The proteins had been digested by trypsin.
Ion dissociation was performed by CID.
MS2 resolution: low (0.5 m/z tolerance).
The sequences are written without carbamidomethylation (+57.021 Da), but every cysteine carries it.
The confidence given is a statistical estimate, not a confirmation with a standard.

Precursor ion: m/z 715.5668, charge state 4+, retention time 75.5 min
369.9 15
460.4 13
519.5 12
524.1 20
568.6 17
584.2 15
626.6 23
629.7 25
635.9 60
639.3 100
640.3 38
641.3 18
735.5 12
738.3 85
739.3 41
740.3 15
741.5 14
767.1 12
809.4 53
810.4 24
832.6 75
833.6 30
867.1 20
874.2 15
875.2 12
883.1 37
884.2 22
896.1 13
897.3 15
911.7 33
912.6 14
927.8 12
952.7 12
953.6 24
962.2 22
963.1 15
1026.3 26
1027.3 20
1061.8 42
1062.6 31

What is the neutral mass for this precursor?
Taking the proton mass 1.00728 off the m/z and then multiplying by 4 gives 2858.238 Da.

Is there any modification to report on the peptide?
Yes. The peptide carries the following: oxidation on M24.

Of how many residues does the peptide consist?
26 amino acid residues.

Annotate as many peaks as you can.
y5 at 639.3 | y6 at 738.3 | b15++ at 832.6 | y7 at 809.4 | b20++ at 1061.8 | b16++ at 883.1 | b17++ or y17++ at 911.7 | b19++ at 1026.3 | y7 M+1 at 810.4 | b18++ at 962.2 | y4 at 524.1 | b9++ at 519.5 | b14++ at 767.1

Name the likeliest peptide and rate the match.
MHNEQVQGLVSHDGMTGTQAVDDM[Oxidation]SR (0.99)

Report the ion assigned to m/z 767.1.
The peak at m/z 767.1 is assigned to b14++, which represents the first 14 residues (MHNEQVQGLVSHDG), charge 2+.

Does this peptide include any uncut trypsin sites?
No site was missed.

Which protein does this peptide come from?
NADH-quinone oxidoreductase subunit B (nuoB, Q6MIR4, Bdellovibrio bacteriovorus), residues 1 to 26.

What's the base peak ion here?
m/z 639.3 = y5; the last 5 residues (DDMSR), charge 1+.